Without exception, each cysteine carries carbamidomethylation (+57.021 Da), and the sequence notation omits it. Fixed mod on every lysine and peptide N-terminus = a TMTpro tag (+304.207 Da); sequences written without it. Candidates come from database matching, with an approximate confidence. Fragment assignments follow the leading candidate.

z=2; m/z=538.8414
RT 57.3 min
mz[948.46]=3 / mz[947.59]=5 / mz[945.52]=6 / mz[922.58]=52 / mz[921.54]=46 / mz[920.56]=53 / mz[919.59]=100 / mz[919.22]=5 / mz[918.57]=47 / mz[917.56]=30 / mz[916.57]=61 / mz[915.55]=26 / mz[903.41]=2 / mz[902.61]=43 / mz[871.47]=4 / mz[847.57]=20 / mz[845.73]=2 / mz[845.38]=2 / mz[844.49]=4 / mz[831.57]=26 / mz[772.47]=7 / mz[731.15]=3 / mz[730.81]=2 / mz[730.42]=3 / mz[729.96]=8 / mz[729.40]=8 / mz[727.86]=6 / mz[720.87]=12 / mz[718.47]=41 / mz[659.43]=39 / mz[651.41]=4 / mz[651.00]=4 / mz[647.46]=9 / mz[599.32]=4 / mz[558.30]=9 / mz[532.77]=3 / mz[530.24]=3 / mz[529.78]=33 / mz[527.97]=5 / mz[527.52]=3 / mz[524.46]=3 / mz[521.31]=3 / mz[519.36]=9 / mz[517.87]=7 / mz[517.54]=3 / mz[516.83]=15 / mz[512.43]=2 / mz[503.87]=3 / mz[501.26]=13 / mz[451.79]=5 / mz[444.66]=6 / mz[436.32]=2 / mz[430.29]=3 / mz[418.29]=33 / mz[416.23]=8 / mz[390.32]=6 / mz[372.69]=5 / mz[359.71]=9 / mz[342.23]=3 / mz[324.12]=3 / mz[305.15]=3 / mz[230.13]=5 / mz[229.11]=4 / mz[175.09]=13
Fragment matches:
175.09  y1
229.11  y2-NH3
342.23  y3-NH3
390.32  a1
418.29  b1
430.29  y4
501.26  y5 or b2-H2O
519.36  b2
529.78  prec-H2O++
558.30  y6 or b3-H2O
647.46  b4
659.43  y7
718.47  b5
831.57  b6
902.61  b7
Possible peptides:
- LTGAALAR [secure]
Chemical formula: C41[13C]7H86N12[15N]2O13; Theoretical neutral mass: 1075.6674 Da; Precursor mass error: +0.8 ppm; Bond coverage: 6 of 7; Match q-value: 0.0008; Source protein: Uncharacterized protein (KY5_5077, A0A291QF83); Residues: 11-18; Taxon: Streptomyces formicae

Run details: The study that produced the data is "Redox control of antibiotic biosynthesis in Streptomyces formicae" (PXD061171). The sample analysed here came from Streptomyces formicae. Recorded for this sample: material: whole-cell biomass; medium: SFM agar; time: 5 days growth. The enzyme used for digestion was trypsin. Acquired on Orbitrap Eclipse with CID. Low-resolution MS/MS; allow 0.5 m/z on fragment masses.